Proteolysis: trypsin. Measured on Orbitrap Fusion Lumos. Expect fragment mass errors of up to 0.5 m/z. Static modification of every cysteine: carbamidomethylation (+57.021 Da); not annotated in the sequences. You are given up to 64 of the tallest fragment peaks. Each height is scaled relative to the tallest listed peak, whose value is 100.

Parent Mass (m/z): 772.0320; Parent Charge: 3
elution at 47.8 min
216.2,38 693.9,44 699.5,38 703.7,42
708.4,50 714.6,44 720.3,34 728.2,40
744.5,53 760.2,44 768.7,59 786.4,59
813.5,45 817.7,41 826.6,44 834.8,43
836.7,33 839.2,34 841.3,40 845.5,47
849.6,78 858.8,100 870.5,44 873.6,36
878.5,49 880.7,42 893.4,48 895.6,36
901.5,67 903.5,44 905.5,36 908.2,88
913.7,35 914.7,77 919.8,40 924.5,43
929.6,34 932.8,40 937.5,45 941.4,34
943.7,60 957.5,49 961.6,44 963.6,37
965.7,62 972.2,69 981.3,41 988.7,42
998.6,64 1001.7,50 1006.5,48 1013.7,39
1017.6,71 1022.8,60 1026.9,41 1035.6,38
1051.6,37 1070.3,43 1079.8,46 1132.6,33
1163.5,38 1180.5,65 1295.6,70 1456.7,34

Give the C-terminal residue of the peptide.
P (proline).

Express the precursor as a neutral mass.
2313.074 Da, the result of (m/z minus 1.00728) times 3.

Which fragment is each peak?
y9 = 1017.6, y10 +D = 1132.6, y11 +Y = 1295.6, y13^2 +YI = 786.4, y15^2 +GS = 858.8, y16^2 +V = 908.2, y17^2 +A = 943.7, y18^2 +G = 972.2, y19^2 +T = 1022.8, y20^2 +N = 1079.8, y20^3 = 720.3, b18^2 = 914.7

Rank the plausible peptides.
1) GVNTGAVGSYIYDKDSEAKDQP | high

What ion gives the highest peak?
That's y15^2 at m/z 858.8, in other words the last 15 residues (GSYIYDKDSEAKDQP), charge 2+.

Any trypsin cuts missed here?
2, on the C-terminal side of K14 and K19.